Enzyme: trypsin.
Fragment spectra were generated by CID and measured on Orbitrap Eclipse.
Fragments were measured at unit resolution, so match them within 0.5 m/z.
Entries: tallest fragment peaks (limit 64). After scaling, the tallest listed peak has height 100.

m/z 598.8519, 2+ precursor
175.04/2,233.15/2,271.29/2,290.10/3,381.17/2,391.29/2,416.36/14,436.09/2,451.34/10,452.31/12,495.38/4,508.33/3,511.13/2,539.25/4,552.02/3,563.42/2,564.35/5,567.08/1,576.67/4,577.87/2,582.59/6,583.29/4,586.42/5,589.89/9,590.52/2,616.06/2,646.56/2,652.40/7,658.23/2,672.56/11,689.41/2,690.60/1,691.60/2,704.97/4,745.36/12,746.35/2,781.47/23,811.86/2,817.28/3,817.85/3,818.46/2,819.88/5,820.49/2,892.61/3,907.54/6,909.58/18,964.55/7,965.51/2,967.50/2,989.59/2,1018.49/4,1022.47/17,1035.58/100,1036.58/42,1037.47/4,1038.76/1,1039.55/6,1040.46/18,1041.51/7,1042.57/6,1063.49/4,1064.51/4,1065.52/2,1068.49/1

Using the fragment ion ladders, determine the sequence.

In neutral form, the 2+ precursor at m/z 598.8519 has a mass of 1195.689 Da.

y series | from C-terminus | start H2O + H+ (19.018):
y1 175.04: +156.02 = R
y3 416.36: +241.32 = tentatively L/I + Q, order unknown
y? 745.36: +329.00 = a gap of unknown composition
MH+ exceeds the last y ion by 451.34, corresponding to F with the terminal +304.21

We read the b series from the N-terminus, starting from a proton (1.007):
b1 452.31: +451.30 = F with the terminal +304.21
b2 539.25: +86.94 = S
b3 652.40: +113.15 = L/I
b4 781.47: +129.07 = E
b5 909.58: +128.11 = Q
b6 1022.47: +112.89 = L/I
Remaining mass between the last b ion and MH+ - H2O: 156.22 = R

Sequence matched: (+304.21)-FSLEQLR (theoretical mass 1195.689 Da). The ladders do not distinguish L from I.

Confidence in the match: 98%
Peaks accounted for:
mz,ion
175.04,y1
416.36,y3
452.31,b1
539.25,b2
589.89,parent-H2O++
652.40,b3
745.36,y6
746.35,y6 isotope
781.47,b4
892.61,b5-NH3
909.58,b5
1022.47,b6